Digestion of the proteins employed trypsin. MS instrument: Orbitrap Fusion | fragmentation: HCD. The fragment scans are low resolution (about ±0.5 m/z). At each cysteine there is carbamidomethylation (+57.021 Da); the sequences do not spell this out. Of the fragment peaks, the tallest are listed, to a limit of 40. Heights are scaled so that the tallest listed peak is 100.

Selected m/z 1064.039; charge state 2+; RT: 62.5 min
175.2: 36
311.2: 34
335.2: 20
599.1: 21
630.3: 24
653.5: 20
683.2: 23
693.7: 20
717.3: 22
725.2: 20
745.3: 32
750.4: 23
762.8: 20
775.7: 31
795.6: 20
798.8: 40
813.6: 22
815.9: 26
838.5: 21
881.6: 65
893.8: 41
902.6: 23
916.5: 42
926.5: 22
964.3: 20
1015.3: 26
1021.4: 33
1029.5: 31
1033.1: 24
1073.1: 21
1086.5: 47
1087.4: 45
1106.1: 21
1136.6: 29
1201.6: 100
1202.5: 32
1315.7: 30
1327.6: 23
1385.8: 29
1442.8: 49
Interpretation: GSLEALNGALN(+0.98)GLGNDEVQVR
Match probability: 95%
Molecular formula: C88H147N27O34
Monoisotopic mass: 2126.0604 Da
Neutral mass: 2126.063 Da
Residues whose order the peaks leave open: G1-N7, G14-N15, E17-V20
Marked peaks: y1 at 175.2, y5 at 630.3, y13++ at 693.7, b8-NH3 at 725.2, y6 at 745.3, b9-H2O at 795.6, b9 at 813.6, y8 at 916.5, b10 at 926.5, y9 at 1029.5, y10 at 1086.5, y11 at 1201.6, y11 isotope at 1202.5, y13 at 1385.8, y14 at 1442.8